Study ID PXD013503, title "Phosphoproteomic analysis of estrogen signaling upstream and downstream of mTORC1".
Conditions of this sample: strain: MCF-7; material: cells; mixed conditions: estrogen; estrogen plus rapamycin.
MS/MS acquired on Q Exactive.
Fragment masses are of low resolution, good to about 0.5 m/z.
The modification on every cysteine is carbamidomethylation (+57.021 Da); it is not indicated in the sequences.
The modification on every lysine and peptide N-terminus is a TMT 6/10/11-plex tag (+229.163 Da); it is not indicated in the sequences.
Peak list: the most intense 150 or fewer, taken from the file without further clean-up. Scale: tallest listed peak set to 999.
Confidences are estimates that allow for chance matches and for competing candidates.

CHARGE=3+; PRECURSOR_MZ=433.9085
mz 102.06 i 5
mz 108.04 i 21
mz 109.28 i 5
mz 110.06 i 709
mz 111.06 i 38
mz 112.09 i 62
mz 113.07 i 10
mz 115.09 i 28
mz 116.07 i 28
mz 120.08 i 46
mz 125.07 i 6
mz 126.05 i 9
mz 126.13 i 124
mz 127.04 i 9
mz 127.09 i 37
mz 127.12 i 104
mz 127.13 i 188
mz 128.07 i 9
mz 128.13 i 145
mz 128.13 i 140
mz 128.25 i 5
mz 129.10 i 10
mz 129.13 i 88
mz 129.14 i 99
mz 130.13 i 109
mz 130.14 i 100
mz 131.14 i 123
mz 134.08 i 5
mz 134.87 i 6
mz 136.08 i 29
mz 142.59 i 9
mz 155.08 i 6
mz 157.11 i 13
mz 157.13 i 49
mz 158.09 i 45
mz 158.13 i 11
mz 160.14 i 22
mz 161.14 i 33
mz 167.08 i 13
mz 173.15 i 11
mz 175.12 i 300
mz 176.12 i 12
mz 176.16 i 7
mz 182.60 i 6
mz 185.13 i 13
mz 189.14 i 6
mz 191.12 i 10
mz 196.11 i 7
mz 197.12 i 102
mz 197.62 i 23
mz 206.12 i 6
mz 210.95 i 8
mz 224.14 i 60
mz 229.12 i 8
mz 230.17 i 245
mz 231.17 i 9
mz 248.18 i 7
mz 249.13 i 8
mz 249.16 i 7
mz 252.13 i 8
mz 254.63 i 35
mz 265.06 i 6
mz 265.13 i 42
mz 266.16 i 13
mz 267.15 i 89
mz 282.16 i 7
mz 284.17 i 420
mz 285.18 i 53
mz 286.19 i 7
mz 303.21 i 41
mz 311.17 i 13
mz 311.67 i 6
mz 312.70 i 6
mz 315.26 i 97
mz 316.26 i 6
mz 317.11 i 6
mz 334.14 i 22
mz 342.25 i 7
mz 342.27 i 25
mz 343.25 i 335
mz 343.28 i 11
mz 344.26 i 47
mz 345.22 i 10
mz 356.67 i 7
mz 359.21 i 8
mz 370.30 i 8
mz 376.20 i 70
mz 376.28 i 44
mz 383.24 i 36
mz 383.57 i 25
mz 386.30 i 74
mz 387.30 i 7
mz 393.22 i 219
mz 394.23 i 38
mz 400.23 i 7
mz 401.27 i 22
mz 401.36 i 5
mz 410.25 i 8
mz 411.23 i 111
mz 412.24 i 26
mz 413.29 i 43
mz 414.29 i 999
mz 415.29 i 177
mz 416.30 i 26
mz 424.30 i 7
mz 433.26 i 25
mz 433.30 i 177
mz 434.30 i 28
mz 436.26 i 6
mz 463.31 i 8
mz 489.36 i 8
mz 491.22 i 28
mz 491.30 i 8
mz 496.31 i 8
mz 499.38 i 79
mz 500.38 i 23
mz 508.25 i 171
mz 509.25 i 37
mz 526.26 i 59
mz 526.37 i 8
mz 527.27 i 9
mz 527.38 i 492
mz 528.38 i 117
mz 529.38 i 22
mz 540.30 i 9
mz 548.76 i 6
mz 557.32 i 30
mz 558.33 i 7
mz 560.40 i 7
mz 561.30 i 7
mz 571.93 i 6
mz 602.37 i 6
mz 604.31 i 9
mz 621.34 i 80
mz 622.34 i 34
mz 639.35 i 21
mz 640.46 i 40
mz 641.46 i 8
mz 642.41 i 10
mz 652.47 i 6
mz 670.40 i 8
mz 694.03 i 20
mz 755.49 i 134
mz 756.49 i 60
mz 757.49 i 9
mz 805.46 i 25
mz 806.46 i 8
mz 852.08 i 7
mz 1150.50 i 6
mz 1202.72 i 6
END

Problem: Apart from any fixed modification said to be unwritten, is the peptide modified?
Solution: Yes, specifically phosphorylation on S6.

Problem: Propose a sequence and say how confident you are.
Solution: FRQIIS[Phospho]AR
Reliability: 98%

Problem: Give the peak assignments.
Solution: y(1) (175.12), y(4) (526.26), y(5) (639.35), b(2) 2+ (267.15), b(6) 2+ (527.38), y(1)-H2O (157.13), y(3)-H3PO4 (315.26), y(4)-H2O (508.25), y(5)-H2O (621.34), immonium F (120.08)

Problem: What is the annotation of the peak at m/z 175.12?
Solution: m/z 175.12 is assigned as y(1), that is, the last residue (R), charge 1+.

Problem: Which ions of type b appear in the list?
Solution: b2 and b6.

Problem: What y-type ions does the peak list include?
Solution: y1, y4 and y5.